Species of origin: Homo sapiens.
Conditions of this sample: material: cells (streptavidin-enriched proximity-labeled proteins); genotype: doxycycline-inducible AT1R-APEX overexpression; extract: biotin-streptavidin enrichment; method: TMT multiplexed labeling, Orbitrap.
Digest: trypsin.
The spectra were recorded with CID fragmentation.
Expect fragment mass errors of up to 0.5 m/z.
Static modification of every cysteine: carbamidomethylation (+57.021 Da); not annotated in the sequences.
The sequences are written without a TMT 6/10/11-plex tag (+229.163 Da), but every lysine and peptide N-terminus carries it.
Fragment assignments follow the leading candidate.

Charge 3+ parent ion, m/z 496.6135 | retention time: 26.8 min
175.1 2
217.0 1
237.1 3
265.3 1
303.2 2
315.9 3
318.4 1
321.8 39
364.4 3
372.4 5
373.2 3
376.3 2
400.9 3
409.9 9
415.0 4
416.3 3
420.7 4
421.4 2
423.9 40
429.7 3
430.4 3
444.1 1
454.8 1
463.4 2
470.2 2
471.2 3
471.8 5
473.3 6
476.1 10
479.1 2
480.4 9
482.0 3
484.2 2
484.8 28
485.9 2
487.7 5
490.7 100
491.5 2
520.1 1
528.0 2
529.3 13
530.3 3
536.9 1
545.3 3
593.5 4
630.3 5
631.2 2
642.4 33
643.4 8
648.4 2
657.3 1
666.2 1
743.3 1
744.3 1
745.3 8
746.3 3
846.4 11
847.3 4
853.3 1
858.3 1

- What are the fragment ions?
  303.2,y2
416.3,y3
545.3,y4
642.4,y5
321.8,y5(2+)
372.4,y6(2+)
429.7,y7(2+)
480.4,y8(2+)
529.3,b3
630.3,b4
745.3,b5
846.4,b6
423.9,b6(2+)
490.7,prec-H2O(3+)
530.3,b3+i
631.2,b4+i
643.4,y5+i
746.3,b5+i
847.3,b6+i

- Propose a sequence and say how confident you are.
  SIVTDTPELQR
Confidence in the match: confident
Competing matches: none

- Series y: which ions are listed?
  y2, y3, y4, y5, y6, y7 and y8.